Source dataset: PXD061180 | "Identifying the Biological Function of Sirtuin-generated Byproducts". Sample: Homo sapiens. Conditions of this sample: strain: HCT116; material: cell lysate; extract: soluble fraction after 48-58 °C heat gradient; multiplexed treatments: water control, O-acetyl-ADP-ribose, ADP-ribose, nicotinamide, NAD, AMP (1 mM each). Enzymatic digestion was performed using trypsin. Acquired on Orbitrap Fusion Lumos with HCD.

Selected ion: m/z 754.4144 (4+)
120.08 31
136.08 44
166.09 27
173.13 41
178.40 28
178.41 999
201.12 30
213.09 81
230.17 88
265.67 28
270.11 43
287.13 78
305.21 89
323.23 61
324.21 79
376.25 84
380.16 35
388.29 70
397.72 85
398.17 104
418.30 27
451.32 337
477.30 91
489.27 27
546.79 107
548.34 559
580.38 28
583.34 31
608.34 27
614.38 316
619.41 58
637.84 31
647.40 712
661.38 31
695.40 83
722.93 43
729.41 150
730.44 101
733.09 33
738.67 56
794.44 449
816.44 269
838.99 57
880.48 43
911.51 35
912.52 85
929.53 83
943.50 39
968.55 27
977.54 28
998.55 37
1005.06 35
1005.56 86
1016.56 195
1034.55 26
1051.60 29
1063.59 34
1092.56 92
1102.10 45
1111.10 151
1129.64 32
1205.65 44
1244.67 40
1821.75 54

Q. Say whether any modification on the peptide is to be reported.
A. Yes. The peptide carries the following: a TMTpro tag on the N-terminus, oxidation on M5, a TMTpro tag on K11 and a TMTpro tag on K19.

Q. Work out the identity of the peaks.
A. y1 at 451.32; y2 at 614.38; y3 at 729.41; y4 at 816.44; y5 at 929.53; y6 at 1016.56; y7 at 1129.64; y8 at 1244.67; y9 2+ at 838.99; y10 2+ at 912.52; y12 2+ at 1005.06; y14 2+ at 1111.10; b1 at 376.25; b2 at 477.30; b3 at 548.34; b4 at 647.40; b5 at 794.44; b12 2+ at 943.50; y6-H2O at 998.55; y14-H2O 2+ at 1102.10; b5-CH4SO at 730.44; b14-H2O 2+ at 1034.55; a4 at 619.41; int IS-CO at 173.13; int IS at 201.12; int PD at 213.09; int PDG at 270.11; int PDGQ at 398.17; int FK(+304.21) at 580.38; int FK(+304.21)D at 695.40; int PDGQFK(+304.21) at 977.54; imm. F at 120.08; imm. Y at 136.08; intact tag at 305.21

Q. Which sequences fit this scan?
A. (+304.21)-ATAVM(+15.99)PDGQFK(+304.21)DISLSDYK(+304.21)
Est. probability: 99%

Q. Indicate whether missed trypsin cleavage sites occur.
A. The enzyme failed to cut after K11, giving a count of 1.

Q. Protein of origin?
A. Peroxiredoxin-1 (PRDX1, Q06830), residues 17 to 35.

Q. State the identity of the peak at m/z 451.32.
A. That's y1 at m/z 451.32, in other words the last residue (K), charge 1+.